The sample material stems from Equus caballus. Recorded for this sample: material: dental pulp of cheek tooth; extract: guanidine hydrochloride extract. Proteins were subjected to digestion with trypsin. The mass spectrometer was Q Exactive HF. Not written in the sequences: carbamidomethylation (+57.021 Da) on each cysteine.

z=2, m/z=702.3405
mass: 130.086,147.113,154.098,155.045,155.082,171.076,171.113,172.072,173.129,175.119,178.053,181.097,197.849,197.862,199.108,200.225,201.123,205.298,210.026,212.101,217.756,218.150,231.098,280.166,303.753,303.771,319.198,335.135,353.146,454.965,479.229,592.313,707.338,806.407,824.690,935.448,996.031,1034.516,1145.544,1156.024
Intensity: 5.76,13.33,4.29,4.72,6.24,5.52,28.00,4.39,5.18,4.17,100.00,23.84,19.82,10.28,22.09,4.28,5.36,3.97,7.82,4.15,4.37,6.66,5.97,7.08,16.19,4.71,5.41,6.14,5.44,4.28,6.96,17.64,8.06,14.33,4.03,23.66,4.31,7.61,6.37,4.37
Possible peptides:
#1 GNPTVEVDLCTAK: high, 90%
Modifications: only the fixed ones
Formula: C58H98N16O22S
Calculated monoisotopic mass: 1402.6762 Da
Mass error: -7.0 ppm
Matched intensity: 29%
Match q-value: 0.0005
From protein: phosphopyruvate hydratase (ENO2, A0A9L0RBK2)
Residues: 16-28
Precursor neutral mass: 1402.666 Da
Order not shown by the fragments: G1-N2, P3-T4
Assignments: y8 at 935.45, y5 at 592.31, y7 at 806.41, y1 at 147.11, y6 at 707.34, y9 at 1034.52, y4 at 479.23, y2 at 218.15, y1-NH3 at 130.09, b4-NH3 at 353.15, y3 at 319.20, y2-NH3 at 201.12, b2-NH3 at 155.05, b2 at 172.07